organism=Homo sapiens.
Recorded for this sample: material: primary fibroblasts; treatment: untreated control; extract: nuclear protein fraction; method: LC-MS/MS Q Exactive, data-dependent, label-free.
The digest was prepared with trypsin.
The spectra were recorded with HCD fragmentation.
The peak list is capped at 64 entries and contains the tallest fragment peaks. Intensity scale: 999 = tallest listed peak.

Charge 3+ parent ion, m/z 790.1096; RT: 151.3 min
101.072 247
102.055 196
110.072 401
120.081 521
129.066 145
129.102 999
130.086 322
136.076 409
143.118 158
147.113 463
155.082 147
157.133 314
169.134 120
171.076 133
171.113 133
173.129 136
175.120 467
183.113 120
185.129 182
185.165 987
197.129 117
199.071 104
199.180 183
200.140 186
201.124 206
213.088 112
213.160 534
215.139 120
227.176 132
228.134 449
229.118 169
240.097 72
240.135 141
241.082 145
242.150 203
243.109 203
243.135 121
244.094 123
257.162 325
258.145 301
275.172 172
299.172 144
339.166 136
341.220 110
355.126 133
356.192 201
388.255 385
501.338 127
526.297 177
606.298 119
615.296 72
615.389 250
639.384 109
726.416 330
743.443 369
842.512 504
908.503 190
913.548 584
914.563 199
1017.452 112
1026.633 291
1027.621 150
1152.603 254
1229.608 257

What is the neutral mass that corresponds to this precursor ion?
It is 2367.307 Da, since (m/z − 1.00728) × 3 gives that value.

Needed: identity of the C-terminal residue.
Lysine (K)

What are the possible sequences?
LVEENAKQTSEILAVQNLLQK, almost certain, 99%

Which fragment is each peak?
129.102 y1-H2O, 185.165 a2, 913.548 y8, 213.160 b2, 842.512 y7, 147.113 y1, 388.255 y3, 743.443 y6, 726.416 y6-NH3, 257.162 y2-H2O, 130.086 y1-NH3, 258.145 y2-NH3, 1026.633 y9, 1229.608 b11, 615.389 y5, 101.072 immonium Q, 356.192 int. QNL, 102.055 immonium E, 275.172 y2, 299.172 int. AVQ, 501.338 y4, 606.298 b11-H2O++, 341.220 int. NLL

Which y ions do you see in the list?
y1, y2, y3, y4, y5, y6, y7, y8 and y9.

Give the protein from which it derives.
Uveal autoantigen with coiled-coil domains and ankyrin repeats (UACA, Q9BZF9), residues 1089 to 1109.

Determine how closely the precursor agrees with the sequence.
Theory gives m/z 790.1076; the error is then +2.5 ppm.

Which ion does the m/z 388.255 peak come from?
The identity of the m/z 388.255 peak is y3: the last 3 residues (LQK), charge 1+.